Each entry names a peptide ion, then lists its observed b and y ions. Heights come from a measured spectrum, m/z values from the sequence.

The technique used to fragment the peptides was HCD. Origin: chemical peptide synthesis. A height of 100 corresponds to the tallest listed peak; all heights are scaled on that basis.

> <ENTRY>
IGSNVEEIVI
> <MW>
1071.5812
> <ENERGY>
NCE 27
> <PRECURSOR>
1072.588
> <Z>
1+
m/e height label
471.256 23.0 b5
600.299 13.0 b6
729.341 100.0 b7
842.425 63.0 b8
941.494 44.0 b9
$$$$

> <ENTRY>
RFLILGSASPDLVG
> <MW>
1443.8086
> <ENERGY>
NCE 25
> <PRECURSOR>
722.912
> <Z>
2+
m/e height label
175.108 26.0 y2
288.192 4.0 y3
417.261 5.0 b3
429.763 3.0 b8++
473.279 14.0 b9++
500.271 30.0 y5
521.806 1.0 b10++
530.345 20.0 b4
579.319 63.0 b11++
587.304 9.0 y6
635.861 100.0 b12++
643.429 22.0 b5
658.341 2.0 y7
685.396 48.0 b13++
700.450 6.0 b6
787.482 7.0 b7
802.394 4.0 y9
858.520 22.0 b8
915.478 3.0 y10
945.552 62.0 b9
1157.631 43.0 b11
1270.715 47.0 b12
$$$$

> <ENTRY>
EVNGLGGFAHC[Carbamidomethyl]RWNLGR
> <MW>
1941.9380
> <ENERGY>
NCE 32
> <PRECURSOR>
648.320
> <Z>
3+
m/e height label
175.119 5.0 y1
229.118 6.0 b2
343.161 2.0 b3
400.183 3.0 b4
401.228 1.0 y6++
549.772 3.0 y8++
585.291 5.0 y9++
645.347 1.0 y5
658.825 3.0 y10++
687.336 16.0 y11++
715.847 100.0 y12++
772.389 16.0 y13++
800.899 31.0 y14++
857.921 60.0 y15++
907.455 3.0 y16++
$$$$

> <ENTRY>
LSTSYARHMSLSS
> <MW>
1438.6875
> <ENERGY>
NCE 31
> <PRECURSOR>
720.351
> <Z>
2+
m/e height label
193.082 20.0 y2
201.123 29.0 b2
302.171 6.0 b3
306.166 5.0 y3
524.256 31.0 b9++
567.772 100.0 b10++
569.769 11.0 y10++
620.293 30.0 y11++
623.304 7.0 b6
624.314 36.0 b11++
661.297 8.0 y6
663.809 32.0 y12++
667.830 40.0 b12++
779.405 13.0 b7
817.398 11.0 y7
888.436 27.0 y8
916.464 21.0 b8
1047.504 17.0 b9
1051.499 17.0 y9
1134.536 15.0 b10
1138.531 25.0 y10
1239.579 19.0 y11
1326.611 8.0 y12
$$$$

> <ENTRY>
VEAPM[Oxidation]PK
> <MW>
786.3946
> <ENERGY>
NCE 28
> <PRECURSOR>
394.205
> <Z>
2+
m/e height label
229.118 71.0 b2
244.166 15.0 y2
244.631 4.0 y4++
280.149 3.0 y5++
300.155 7.0 b3
391.201 7.0 y3
488.254 41.0 y4
559.291 100.0 y5
688.333 50.0 y6
$$$$

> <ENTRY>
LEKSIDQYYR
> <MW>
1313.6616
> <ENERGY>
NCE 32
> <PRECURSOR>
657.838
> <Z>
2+
m/e height label
175.119 9.0 y1
243.134 10.0 b2
338.182 5.0 y2
371.229 3.0 b3
458.261 9.0 b4
501.246 8.0 y3
536.775 47.0 y8++
571.345 1.0 b5
601.296 9.0 y9++
629.304 37.0 y4
686.372 3.0 b6
744.331 35.0 y5
857.415 32.0 y6
944.447 100.0 y7
1072.542 31.0 y8
1201.585 5.0 y9
$$$$